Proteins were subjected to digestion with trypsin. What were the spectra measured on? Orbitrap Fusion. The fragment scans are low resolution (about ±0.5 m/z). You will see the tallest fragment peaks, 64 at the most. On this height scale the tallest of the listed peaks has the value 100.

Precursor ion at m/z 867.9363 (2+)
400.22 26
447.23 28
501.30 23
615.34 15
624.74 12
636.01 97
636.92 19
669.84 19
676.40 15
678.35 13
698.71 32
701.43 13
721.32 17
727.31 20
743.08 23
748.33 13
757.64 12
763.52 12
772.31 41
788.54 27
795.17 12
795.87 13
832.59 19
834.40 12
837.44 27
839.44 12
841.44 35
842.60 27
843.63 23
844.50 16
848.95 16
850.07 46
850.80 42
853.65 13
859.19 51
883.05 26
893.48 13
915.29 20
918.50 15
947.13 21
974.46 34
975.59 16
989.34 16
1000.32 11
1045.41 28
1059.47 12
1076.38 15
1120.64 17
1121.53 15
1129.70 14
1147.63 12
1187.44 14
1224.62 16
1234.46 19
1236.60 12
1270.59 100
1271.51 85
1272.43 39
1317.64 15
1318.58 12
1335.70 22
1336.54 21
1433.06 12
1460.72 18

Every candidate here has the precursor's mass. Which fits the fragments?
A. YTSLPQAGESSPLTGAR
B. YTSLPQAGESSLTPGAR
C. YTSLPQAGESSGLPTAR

YTSLPQAGESSLTPGAR, choice B.

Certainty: almost certain, 99%
Annotated peaks: [(400.22, "y(4)"), (447.23, "b(4)-H2O"), (501.30, "y(5)"), (636.01, "y(13)++"), (701.43, "y(7)"), (788.54, "y(8)"), (859.19, "prec-H2O++"), (974.46, "y(10)"), (975.59, "y(10) iso1"), (1045.41, "y(11)"), (1234.46, "b(12)"), (1270.59, "y(13)"), (1271.51, "y(13) iso1"), (1317.64, "b(13)-H2O"), (1335.70, "b(13)"), (1336.54, "b(13) iso1")]